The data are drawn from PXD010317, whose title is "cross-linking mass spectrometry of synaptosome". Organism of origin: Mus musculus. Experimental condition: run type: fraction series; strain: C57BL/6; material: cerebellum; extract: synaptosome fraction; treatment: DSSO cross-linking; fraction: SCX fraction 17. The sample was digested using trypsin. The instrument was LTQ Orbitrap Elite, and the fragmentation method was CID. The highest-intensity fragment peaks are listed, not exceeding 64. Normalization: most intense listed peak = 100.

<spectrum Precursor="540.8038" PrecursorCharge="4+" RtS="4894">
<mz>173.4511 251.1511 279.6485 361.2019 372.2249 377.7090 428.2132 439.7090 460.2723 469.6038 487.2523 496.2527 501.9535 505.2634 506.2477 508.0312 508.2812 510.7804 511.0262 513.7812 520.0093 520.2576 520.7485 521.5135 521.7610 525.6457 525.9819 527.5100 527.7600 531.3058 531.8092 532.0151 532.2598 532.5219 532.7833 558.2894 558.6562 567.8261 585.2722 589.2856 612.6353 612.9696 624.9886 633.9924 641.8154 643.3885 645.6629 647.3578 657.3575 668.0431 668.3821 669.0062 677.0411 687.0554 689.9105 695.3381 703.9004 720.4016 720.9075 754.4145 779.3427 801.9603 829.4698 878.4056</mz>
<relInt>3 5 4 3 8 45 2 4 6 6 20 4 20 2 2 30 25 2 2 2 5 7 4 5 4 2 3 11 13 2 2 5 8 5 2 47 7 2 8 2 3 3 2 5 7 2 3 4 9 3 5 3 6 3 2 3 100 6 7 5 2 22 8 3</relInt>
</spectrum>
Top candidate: TGLQHLAPAHPLGLPVAN[+0.9840]GPAK (90%)
Precursor error: +0.4 ppm
Matched intensity: 62%
Bonds covered: 10 of 21
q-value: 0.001
Protein: Diacylglycerol kinase iota (Dgki, D3YWQ0)
Protein positions: 135-156
Taxon: Mus musculus
Neutral mass: 2159.186 Da
Peak annotations:
internal HL	251.1511
y6^2	279.6485
b7^2	361.2019
y4	372.2249
y8^2	377.7090
b14^3	469.6038
y5	487.2523
b15^3	501.9535
b10-NH3^2	505.2634
b10^2	513.7812
b5-NH3	520.2576
y6	558.2894
b17^3	558.6562
y12^2	567.8261
b13^2	647.3578
y7	657.3575
y20^3	668.0431
y20^3+i	668.3821
y21^3	687.0554
b14^2	703.9004
y15^2	720.4016
y15^2+i	720.9075
y8	754.4145
b16^2	801.9603